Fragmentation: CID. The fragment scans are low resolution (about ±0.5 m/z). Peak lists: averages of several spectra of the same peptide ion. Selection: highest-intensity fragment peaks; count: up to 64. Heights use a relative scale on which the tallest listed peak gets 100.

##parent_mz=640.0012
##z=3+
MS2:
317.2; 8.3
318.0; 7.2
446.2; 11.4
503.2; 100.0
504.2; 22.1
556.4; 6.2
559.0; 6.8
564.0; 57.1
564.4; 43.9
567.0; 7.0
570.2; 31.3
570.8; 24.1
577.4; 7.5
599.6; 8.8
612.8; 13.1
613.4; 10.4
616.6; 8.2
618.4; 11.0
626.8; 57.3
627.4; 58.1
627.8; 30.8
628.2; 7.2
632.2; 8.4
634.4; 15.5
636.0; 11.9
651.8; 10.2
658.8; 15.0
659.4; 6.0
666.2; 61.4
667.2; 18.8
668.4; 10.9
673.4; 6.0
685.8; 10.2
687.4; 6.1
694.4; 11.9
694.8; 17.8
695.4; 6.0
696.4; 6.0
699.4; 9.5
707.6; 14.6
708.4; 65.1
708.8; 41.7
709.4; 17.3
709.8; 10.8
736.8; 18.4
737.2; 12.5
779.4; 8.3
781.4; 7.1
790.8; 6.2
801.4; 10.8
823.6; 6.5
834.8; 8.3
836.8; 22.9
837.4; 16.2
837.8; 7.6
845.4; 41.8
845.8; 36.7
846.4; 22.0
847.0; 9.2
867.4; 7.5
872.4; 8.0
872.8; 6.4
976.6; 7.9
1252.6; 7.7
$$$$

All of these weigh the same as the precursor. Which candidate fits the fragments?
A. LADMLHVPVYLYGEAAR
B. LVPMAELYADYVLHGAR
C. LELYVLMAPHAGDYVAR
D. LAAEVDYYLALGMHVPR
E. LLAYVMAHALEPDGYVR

Select A (LADMLHVPVYLYGEAAR). Looking at matched b and y ions, we get 16 for A, 2 for B, 4 for C, 5 for D and 2 for E.

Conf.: 99%
Assigned peaks:
- 317.2: y3+
- 446.2: y4+
- 503.2: y5+
- 504.2: y5+ 13C
- 570.2: b10++ or y10++
- 626.8: b11++
- 666.2: y6+
- 667.2: y6+ 13C
- 699.4: b12-H2O++
- 708.4: b12++
- 736.8: b13++
- 779.4: y7+
- 836.8: b15++
- 867.4: y15++
- 872.4: b16++
- 976.6: b9+
- 1252.6: b11+